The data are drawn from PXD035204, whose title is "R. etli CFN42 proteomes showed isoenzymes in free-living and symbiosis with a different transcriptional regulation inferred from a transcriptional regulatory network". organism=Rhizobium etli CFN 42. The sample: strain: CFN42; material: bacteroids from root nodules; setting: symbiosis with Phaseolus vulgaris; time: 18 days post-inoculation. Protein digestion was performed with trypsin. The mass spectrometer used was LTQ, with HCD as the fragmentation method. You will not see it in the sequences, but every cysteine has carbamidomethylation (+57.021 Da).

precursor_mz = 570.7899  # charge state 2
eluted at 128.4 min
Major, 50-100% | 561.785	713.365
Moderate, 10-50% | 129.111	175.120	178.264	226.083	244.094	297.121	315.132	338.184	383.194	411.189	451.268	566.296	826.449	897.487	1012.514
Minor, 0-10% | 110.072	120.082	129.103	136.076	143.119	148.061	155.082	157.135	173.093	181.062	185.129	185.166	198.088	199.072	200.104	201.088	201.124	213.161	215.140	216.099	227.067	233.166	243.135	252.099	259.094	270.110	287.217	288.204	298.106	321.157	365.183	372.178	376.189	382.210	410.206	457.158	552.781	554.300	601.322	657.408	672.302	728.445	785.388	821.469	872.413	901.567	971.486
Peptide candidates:
1. QDALFDIYR [high]
Mods: none; Formula: C52H77N13O16; Precursor error: +3.6 ppm; Share of listed intensity explained: 76%; Cleavages seen: 8 of 8; Source protein: DNA-directed RNA polymerase subunit beta (rpoB, Q2K9M4); Stretches of unproven order: none
What each peak is: 120.082 -> imm(F), 136.076 -> imm(Y), 157.135 -> int. AL-CO, 175.120 -> y1, 185.129 -> int. AL, 216.099 -> a2, 226.083 -> b2-H2O, 227.067 -> b2-NH3, 244.094 -> b2, 297.121 -> b3-H2O, 298.106 -> b3-NH3, 315.132 -> b3, 321.157 -> y2-NH3, 338.184 -> y2, 376.189 -> int. LFD, 410.206 -> b4-H2O, 411.189 -> b4-NH3, 451.268 -> y3, 561.785 -> precursor-H2O^2+, 566.296 -> y4, 672.302 -> b6-H2O, 713.365 -> y5, 785.388 -> b7-H2O, 826.449 -> y6, 897.487 -> y7, 1012.514 -> y8